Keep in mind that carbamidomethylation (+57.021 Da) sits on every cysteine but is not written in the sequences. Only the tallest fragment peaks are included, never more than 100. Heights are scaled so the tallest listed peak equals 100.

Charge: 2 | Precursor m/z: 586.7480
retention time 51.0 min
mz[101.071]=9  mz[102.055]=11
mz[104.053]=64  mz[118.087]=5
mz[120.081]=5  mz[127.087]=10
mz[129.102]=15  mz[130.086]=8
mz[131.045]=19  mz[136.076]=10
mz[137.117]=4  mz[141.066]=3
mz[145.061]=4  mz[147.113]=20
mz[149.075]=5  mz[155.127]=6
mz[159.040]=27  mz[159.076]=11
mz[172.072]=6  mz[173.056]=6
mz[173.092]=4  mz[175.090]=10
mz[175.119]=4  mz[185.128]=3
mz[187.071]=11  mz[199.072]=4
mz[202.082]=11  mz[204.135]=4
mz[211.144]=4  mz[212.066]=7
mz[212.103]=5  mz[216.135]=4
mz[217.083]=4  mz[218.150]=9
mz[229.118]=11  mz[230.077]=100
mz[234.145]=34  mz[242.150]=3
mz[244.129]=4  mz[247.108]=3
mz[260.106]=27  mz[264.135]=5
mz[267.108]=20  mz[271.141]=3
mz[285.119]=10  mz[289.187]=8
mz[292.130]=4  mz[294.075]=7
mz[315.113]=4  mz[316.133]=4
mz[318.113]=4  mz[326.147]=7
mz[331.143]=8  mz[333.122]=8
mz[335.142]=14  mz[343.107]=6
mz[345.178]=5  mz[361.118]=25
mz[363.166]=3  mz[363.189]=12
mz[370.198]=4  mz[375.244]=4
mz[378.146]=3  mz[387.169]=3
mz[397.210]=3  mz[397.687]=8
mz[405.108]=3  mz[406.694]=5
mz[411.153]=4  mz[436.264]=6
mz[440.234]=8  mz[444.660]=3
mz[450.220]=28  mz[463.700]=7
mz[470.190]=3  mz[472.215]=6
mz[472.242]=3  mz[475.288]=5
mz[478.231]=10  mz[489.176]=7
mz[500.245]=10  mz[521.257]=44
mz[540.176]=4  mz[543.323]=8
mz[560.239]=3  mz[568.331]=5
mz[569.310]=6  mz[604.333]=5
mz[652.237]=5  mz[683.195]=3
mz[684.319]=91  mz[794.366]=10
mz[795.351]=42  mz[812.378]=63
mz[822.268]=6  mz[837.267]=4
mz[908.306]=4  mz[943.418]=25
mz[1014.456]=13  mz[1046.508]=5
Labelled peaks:
101.071: imm(Q)
102.055: imm(E)
104.053: imm(M)
129.102: y1-H2O+
130.086: y1-NH3+
131.045: a1+
136.076: imm(Y)
141.066: internal AS-H2O
147.113: y1+
159.040: b1+
159.076: internal AS
199.072: internal SE-H2O
202.082: a2+
212.066: b2-H2O+
216.135: y2-H2O+
217.083: internal SE
230.077: b2+
234.145: y2+
260.106: internal MQ
264.135: internal QY-CO
292.130: internal QY
331.143: internal AMQ
333.122: a3+
343.107: b3-H2O+
345.178: y3-H2O+
361.118: b3+
363.166: internal QYA
363.189: y3+
397.687: y7-H2O++
406.694: y7++
450.220: y4+
463.700: y8-NH3++
472.215: y8++
489.176: b4+
521.257: y5+
652.237: b5+
684.319: y6+
794.366: y7-H2O+
795.351: y7-NH3+
812.378: y7+
943.418: y8+
1014.456: y9+
Proposed sequence: [+43.0058]-DAMQYASESK, 0.99
Elemental formula: C47H73N13O20S
Share of listed intensity explained: 71%
Bond coverage: 9 of 9
Protein: Clathrin heavy chain 1 (CLTC, Q00610)
Protein's organism: Homo sapiens
Observed mass: 1171.481 Da
Residues whose order the peaks leave open: none

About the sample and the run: This sample is of Homo sapiens origin. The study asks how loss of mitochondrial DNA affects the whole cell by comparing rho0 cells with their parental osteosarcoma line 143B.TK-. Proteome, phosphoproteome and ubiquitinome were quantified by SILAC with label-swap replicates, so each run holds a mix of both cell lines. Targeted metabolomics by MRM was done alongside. Sample conditions: material: cells; strain: 143B.TK- and its rho0 derivative (mixed); method: SILAC labelling, Q Exactive; silac mix: rho0 cells versus parental 143B.TK- cells. Digestion of the proteins employed trypsin. The data were collected using HCD fragmentation.